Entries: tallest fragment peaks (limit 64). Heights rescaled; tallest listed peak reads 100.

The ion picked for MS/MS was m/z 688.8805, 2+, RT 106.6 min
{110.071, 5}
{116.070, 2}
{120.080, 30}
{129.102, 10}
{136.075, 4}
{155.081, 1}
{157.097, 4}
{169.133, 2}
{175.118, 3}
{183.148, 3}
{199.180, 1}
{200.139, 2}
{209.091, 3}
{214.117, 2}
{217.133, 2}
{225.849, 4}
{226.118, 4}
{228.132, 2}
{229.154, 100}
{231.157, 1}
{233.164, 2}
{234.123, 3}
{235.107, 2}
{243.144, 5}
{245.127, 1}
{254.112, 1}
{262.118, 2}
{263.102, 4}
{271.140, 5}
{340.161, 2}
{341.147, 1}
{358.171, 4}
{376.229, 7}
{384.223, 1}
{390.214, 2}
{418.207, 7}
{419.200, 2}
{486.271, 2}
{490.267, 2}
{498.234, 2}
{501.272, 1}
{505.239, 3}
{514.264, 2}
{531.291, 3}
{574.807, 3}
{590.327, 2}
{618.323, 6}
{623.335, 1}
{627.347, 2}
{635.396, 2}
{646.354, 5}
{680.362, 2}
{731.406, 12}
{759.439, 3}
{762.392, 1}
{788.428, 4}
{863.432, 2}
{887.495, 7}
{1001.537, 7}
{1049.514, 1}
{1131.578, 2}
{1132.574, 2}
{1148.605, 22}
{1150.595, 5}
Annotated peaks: 229.154 -> y2 | 490.267 -> y4 | 646.354 -> y6 | 759.439 -> y7 | 243.144 -> b2 | 358.171 -> b3 | 505.239 -> b4 | 618.323 -> b5 | 731.406 -> b6 | 788.428 -> b7 | 887.495 -> b8 | 1001.537 -> b9 | 501.272 -> b9 2+ | 1148.605 -> b10 | 574.807 -> b10 2+ | 623.335 -> b11 2+ | 226.118 -> b2-NH3 | 340.161 -> b3-H2O | 341.147 -> b3-NH3 | 1131.578 -> b10-NH3 | 590.327 -> a5 | 680.362 -> prec-NH3 2+ | 129.102 -> int. GV-CO | 157.097 -> int. GV | 214.117 -> int. VN | 217.133 -> int. FP-CO | 234.123 -> int. NF-CO | 235.107 -> int. DF-CO | 245.127 -> int. FP | 262.118 -> int. NF | 263.102 -> int. DF | 271.140 -> int. GVN | 384.223 -> int. LGVN | 418.207 -> int. GVNF | 120.080 -> immonium F | 1132.574 -> b10-NH3 13C
Proposed peptide: NKDFLLGVNFPL - 99%
Calculated mass: 1375.7500 Da
Error: -2.6 ppm
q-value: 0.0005
Peptide ends: one end was not made by the enzyme

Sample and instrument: Species sampled: Homo sapiens. Experimental condition: strain: Expi293F; material: purified recombinant PBAF complex bound to acetylated nucleosome; treatment: DSS cross-linking with ADP-BeF3. Protein digestion was performed with trypsin. The mass spectrometer used was Q Exactive, with HCD as the fragmentation method.